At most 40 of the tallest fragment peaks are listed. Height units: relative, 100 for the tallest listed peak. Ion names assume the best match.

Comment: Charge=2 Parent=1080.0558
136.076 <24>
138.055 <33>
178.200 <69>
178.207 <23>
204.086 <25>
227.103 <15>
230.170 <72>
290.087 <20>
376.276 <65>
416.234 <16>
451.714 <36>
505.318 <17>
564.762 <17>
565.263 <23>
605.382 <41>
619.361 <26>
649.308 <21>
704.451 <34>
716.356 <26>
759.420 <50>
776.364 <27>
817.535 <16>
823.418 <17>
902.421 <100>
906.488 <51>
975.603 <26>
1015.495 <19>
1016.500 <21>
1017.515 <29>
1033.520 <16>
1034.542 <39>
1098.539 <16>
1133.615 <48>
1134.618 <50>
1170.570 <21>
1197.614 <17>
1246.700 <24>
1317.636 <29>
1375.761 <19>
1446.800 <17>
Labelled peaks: 136.076 Imm-Y; 230.170 cleaved tag; 376.276 y1; 505.318 y2; 619.361 y3; 759.420 y5-CH4SO; 823.418 y5; 906.488 y6-CH4SO; 1034.542 y7-CH4SO; 1098.539 y7; 1133.615 y8-CH4SO; 1134.618 y8-CH4SO isotope; 1197.614 y8; 1246.700 y9-CH4SO
Proposed peptides:
1) VTQSAYAQIVQFGM[Oxidation]NEK[TMT6plex] - 80%
Neutral mass: 2158.097 Da

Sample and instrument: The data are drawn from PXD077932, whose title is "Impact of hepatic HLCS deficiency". Sample species: Mus musculus. Conditions of this sample: run type: fraction series; material: liver; genotype: Hlcs floxed; time: 24 h fasted; tmt mix: eGFP-injected control and iCre-injected Hlcs liver knockout; fraction: 1. Proteins were proteolysed with trypsin. Recorded with HCD fragmentation (instrument: Orbitrap Fusion Lumos).